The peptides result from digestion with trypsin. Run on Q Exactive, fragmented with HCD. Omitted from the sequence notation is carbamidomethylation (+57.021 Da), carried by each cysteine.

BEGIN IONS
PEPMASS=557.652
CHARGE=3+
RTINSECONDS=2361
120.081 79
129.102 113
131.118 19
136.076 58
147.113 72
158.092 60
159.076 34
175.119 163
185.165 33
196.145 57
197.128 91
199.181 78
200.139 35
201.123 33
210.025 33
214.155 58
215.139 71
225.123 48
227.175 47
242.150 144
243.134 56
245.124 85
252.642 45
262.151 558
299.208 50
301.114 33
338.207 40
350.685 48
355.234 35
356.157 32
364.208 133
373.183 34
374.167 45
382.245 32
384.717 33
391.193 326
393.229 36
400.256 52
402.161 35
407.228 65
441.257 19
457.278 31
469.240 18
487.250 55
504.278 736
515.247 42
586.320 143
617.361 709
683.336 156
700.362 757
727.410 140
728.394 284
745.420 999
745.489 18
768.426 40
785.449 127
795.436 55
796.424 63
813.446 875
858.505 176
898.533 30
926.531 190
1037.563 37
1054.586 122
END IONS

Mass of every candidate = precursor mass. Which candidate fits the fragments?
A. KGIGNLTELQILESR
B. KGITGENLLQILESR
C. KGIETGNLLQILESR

B, KGITGENLLQILESR. The b and y ion matches total 13 for A, 18 for B and 16 for C.

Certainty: 99%
Assignments: 175.12 = y(1) +R; 262.15 = y(2) +S; 391.19 = y(3) +E; 504.28 = y(4) +L; 252.64 = y(4)²⁺; 617.36 = y(5) +I; 745.42 = y(6) +Q; 858.51 = y(7) +L; 299.21 = b(3) +KGI; 400.26 = b(4) +T; 457.28 = b(5) +G; 586.32 = b(6) +E; 700.36 = b(7) +N; 350.69 = b(7)²⁺; 813.45 = b(8) +L; 407.23 = b(8)²⁺; 926.53 = b(9) +L; 1054.59 = b(10) +Q; 158.09 = y(1)-NH3; 245.12 = y(2)-NH3; 373.18 = y(3)-H2O; 374.17 = y(3)-NH3; 487.25 = y(4)-NH3; 727.41 = y(6)-H2O; 728.39 = y(6)-NH3; 364.21 = y(6)-H2O²⁺; 382.25 = b(4)-H2O; 683.34 = b(7)-NH3; 795.44 = b(8)-H2O; 796.42 = b(8)-NH3; 1037.56 = b(10)-NH3; 785.45 = a(8); 898.53 = a(9); 159.08 = internal TG; 197.13 = internal IT-H2O; 199.18 = internal LL-CO; 214.16 = internal LQ-CO; 215.14 = internal IT; 225.12 = internal LE-H2O; 227.18 = internal LL; 242.15 = internal LQ; 243.13 = internal LE; 301.11 = internal GEN; 355.23 = internal LLQ; 402.16 = internal TGEN